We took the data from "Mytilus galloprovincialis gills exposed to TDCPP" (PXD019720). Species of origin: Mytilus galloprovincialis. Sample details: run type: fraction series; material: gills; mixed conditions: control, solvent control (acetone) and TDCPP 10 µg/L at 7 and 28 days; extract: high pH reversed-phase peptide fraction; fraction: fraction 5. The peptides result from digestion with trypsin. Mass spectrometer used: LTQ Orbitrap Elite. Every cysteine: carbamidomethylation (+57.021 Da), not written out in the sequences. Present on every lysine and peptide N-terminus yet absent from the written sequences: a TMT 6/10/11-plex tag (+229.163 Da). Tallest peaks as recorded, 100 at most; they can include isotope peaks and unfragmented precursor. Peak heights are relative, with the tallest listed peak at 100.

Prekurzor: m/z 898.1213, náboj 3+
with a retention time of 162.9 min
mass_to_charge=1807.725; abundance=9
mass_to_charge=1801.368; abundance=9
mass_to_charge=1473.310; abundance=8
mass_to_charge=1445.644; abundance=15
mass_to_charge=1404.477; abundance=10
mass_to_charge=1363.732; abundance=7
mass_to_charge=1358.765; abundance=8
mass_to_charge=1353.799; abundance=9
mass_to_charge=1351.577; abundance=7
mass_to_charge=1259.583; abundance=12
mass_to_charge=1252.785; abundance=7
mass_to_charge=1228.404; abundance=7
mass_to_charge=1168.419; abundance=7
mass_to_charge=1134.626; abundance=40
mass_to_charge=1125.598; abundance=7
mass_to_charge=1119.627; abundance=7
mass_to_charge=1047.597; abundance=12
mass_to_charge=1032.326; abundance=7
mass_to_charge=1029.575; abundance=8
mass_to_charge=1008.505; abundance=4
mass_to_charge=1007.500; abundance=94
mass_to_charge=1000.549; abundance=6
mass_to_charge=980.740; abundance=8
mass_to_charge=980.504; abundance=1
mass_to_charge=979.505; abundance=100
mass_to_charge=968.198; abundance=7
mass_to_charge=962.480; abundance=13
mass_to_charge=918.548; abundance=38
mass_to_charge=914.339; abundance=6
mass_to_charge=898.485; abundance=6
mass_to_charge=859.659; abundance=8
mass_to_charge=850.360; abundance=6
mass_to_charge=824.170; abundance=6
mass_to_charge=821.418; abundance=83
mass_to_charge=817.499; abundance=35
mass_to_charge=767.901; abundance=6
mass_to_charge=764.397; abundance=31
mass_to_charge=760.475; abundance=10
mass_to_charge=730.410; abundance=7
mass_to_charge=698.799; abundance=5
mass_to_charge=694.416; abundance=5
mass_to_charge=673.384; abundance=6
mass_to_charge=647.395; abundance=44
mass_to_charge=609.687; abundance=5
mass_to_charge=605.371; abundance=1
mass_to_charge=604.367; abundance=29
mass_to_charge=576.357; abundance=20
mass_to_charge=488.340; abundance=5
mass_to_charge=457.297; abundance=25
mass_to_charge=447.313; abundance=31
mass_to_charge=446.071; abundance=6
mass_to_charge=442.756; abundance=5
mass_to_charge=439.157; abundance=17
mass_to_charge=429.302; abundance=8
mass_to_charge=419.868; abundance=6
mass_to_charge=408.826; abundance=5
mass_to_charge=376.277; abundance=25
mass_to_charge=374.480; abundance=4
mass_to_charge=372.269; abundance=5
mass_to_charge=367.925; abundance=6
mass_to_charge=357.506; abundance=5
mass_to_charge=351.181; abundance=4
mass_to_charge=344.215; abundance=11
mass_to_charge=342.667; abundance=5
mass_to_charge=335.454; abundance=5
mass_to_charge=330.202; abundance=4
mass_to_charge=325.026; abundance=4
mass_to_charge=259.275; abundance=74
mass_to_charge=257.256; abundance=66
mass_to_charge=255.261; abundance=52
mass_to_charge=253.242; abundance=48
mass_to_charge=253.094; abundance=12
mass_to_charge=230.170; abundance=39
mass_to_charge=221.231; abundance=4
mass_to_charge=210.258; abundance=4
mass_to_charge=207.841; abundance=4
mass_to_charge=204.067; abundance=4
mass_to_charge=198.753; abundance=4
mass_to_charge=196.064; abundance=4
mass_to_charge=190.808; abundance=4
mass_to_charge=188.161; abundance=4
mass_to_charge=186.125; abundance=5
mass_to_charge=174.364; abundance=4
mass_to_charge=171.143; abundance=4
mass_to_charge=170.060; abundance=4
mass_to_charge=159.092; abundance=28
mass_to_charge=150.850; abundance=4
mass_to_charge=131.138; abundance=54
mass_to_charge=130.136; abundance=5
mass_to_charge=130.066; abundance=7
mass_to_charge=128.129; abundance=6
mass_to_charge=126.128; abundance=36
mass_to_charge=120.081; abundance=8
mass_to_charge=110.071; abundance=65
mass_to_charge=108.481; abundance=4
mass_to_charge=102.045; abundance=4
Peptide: NLFCGWHDADLSETGLAEAK (high, 99%)
Chemical formula: C113[13C]8H184N28[15N]2O37S
Explained intensity: 62%
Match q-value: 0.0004
Organism: Mytilus galloprovincialis
Observed mass: 2691.342 Da
Peaks accounted for:
376.277  y1
447.313  y2
576.357  y3
647.395  y4
760.475  y5
817.499  y6
918.548  y7
1047.597  y8
1134.626  y9
344.215  b1
457.297  b2
604.367  b3
764.397  b4
821.418  b5
1007.500  b6
1259.583  b8
1445.644  b10
1029.575  y8-H2O
429.302  a2
979.505  a6
253.094  internal HD
439.157  internal HDAD
110.071  immonium H
120.081  immonium F
159.092  immonium W
230.170  whole tag
126.128  tag reporter
128.129  tag reporter
130.136  tag reporter
131.138  tag reporter
605.371  b3 13C
980.504  a6 13C
1008.505  b6 13C